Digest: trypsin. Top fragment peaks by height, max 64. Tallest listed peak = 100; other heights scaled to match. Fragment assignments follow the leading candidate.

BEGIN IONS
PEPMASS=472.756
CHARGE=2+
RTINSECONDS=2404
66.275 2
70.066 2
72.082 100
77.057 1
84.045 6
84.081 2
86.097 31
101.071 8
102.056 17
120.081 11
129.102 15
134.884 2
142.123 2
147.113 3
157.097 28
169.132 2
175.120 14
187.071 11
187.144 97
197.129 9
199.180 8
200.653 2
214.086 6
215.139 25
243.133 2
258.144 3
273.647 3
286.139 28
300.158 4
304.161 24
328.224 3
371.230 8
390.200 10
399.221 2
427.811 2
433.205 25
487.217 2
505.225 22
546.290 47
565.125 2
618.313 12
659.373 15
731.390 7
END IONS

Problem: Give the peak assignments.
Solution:
- y1, 175.120
- y2, 304.161
- y3, 433.205
- y4, 546.290
- y4²⁺, 273.647
- y5, 659.373
- b2, 157.097
- b3, 286.139
- b4, 399.221
- a2, 129.102
- a3, 258.144
- a4, 371.230
- int GE, 187.071
- int EI-CO, 215.139
- int EI, 243.133
- int GEI, 300.158
- imm V, 72.082
- imm E-H2O, 84.045
- imm L/I, 86.097
- imm E, 102.056

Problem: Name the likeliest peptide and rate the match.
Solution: VGEILEER
How sure: 0.99
Runners-up: none

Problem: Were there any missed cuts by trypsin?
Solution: Missed cleavages: none.

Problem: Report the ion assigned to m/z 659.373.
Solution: You are looking at y5 at m/z 659.373, which corresponds to the last 5 residues (ILEER), charge 1+.